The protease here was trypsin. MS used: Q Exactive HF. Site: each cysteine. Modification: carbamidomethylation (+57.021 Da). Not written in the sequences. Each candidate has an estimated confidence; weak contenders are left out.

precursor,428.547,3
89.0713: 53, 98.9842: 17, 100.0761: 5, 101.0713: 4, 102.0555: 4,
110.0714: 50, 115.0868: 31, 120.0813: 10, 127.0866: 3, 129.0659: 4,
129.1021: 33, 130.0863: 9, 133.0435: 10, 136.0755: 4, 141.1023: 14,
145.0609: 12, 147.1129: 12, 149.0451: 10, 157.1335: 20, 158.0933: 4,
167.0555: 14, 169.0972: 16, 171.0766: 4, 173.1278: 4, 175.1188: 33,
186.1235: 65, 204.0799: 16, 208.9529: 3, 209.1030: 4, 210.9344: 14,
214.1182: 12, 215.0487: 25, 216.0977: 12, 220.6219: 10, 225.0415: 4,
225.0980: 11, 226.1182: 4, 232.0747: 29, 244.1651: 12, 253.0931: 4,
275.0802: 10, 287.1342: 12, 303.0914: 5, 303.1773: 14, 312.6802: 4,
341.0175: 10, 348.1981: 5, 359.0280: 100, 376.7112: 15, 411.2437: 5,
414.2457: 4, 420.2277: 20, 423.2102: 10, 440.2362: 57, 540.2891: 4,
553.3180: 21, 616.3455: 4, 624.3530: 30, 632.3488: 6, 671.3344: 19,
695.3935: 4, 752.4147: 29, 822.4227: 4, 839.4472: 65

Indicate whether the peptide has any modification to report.
Nope.

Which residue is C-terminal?
R, that is, arginine.

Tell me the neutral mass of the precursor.
1282.619 Da, i.e. (m/z − 1.00728) × 3.

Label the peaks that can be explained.
y1+ +R at 175.1188; y2+ +Q at 303.1773; y3+ +H at 440.2362; y3++ at 220.6219; y4+ +I at 553.3180; y5+ +A at 624.3530; y5++ at 312.6802; y6+ +A at 695.3935; y6++ at 348.1981; y7+ +G at 752.4147; y7++ at 376.7112; y8+ +S at 839.4472; y8++ at 420.2277; b2+ +AC at 232.0747; y1-NH3+ at 158.0933; y3-NH3+ at 423.2102; y8-NH3+ at 822.4227; a2+ at 204.0799; internal-SGA at 216.0977; internal-SGAA at 287.1342; imm Q at 101.0713; imm H at 110.0714; imm C(cam) at 133.0435

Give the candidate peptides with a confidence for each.
#1 ACNVSGAAIHQR	0.99

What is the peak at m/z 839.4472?
The peak at m/z 839.4472 is assigned to y8+, which represents the last 8 residues (SGAAIHQR), charge 1+.

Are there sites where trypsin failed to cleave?
None present.